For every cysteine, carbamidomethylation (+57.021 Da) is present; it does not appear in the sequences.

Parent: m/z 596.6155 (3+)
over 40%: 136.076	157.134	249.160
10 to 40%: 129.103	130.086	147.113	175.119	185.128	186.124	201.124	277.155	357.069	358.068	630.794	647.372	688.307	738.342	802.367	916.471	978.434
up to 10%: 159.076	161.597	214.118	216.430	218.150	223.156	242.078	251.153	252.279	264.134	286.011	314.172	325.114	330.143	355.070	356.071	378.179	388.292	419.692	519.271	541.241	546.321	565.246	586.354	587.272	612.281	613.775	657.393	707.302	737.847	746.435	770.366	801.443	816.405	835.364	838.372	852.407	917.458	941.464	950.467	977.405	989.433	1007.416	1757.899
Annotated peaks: 147.113 = y1 +K, 218.150 = y2 +A, 378.179 = y3 +C, 541.241 = y4 +Y, 612.281 = y5 +A, 838.372 = y7 +PE, 419.692 = y7++, 630.794 = y10++ +ERH, 688.307 = y11++ +D, 737.847 = y12++ +V, 802.367 = y13++ +E, 185.128 = b2 +AI, 314.172 = b3 +E, 950.467 = b8, 129.103 = y1-H2O, 130.086 = y1-NH3, 201.124 = y2-NH3, 157.134 = a2, 136.076 = imm(Y)
Sequence: AIEVDERHPEAYCAK
Estimated confidence: high, 99%
Other candidates: none close
Elemental formula: C76H118N22O26S
Calculated mass: 1786.8308 Da
Mass error: -3.4 ppm
Bonds covered: 10 of 14
Precursor neutral mass: 1786.825 Da
Stretches of unproven order: A1-I2, E6-H8, P9-E10

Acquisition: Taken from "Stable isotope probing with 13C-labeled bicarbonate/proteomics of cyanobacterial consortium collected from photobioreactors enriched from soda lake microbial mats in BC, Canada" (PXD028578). This one is from Phormidium sp. OSCR. Recorded for this sample: material: cell pellet; treatment: 13C-bicarbonate (2% 13C); setting: stirred photobioreactor, 16:8 h light:dark. The peptides come from proteins digested with trypsin. The mass spectrometer used was Q Exactive, with HCD as the fragmentation method.